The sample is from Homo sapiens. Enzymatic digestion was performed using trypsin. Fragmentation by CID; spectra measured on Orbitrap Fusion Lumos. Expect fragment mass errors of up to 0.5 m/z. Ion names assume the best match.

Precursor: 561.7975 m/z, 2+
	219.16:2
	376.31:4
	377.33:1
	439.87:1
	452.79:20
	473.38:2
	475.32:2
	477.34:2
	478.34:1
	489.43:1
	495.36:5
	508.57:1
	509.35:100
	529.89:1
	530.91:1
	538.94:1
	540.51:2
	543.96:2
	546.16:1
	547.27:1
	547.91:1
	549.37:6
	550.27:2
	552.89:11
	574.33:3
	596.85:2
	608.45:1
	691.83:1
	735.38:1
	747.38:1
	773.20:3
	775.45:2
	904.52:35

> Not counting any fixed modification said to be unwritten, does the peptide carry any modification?
Yes, the following: a TMT 6/10/11-plex tag on the N-terminus.

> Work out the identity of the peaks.
549.37 is b3; 550.27 is b3 isotope; 552.89 is precursor-H2O^2; 574.33 is y5; 904.52 is b6

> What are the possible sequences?
1) [+229.1629]-TFAPEEIS (near certain, 99%)

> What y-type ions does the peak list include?
y5.

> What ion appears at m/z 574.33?
The m/z 574.33 peak is y5, meaning the last 5 residues (PEEIS), charge 1+.

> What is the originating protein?
Endoplasmic reticulum chaperone BiP (HSPA5, P11021), residues 139 to 146.

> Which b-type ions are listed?
b3 and b6.